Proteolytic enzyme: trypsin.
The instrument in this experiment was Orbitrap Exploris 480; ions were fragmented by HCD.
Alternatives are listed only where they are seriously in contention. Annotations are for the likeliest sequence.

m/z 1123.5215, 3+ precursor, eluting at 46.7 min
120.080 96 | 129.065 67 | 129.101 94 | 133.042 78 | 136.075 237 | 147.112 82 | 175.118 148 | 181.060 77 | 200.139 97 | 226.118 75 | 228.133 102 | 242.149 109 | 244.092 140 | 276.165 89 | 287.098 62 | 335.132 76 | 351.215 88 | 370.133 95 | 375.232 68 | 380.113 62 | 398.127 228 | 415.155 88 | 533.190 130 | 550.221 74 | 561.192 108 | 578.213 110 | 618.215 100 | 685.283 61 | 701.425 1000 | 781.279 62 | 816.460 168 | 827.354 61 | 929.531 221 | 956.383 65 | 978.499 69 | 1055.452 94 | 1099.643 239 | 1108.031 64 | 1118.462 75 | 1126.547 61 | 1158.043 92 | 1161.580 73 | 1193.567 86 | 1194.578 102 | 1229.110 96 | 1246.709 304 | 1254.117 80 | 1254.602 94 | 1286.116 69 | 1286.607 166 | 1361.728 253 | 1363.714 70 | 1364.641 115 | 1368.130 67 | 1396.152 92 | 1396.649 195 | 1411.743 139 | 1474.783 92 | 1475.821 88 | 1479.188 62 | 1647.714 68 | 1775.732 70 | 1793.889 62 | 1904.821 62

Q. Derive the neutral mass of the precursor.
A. 3367.543 Da, calculated as (m/z − 1.00728) × 3.

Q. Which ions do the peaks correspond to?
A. 120.08 (imm F) | 129.07 (b2) | 136.08 (imm Y) | 175.12 (y1) | 244.09 (b3) | 276.17 (y2) | 287.10 (int DGN) | 335.13 (int GNY) | 351.22 (y6++) | 375.23 (y3) | 398.13 (b5-NH3) | 415.16 (b5) | 550.22 (a6) | 561.19 (b6-NH3) | 578.21 (b6) | 618.22 (b7-NH3) | 701.43 (y6) | 781.28 (b8-NH3) | 816.46 (y7) | 929.53 (y8) | 978.50 (y17++) | 1099.64 (y10) | 1158.04 (y20++) | 1161.58 (y21-CH4SO++) | 1193.57 (y21++) | 1229.11 (y22++) | 1246.71 (y11) | 1254.12 (y23-CH4SO++) | 1286.12 (y23++) | 1286.61 (y23++ M+1) | 1361.73 (y12) | 1396.15 (y25++) | 1396.65 (y25++ M+1)

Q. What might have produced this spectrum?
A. AGDGNYGYNAATEEYGNM(ox)IDFGILDPTKVTR, probability 99%

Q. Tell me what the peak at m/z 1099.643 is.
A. The peak at m/z 1099.643 belongs to y10, i.e. the last 10 residues (GILDPTKVTR), charge 1+.

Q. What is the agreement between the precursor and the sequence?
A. The m/z should be 1123.5174 in theory, so the error is +3.7 ppm.

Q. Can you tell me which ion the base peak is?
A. Peak m/z 701.425 -> y6: the last 6 residues (PTKVTR), charge 1+.

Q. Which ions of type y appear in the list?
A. y1, y2, y3, y6, y7, y8, y10, y11, y12, y17, y20, y21, y22, y23 and y25.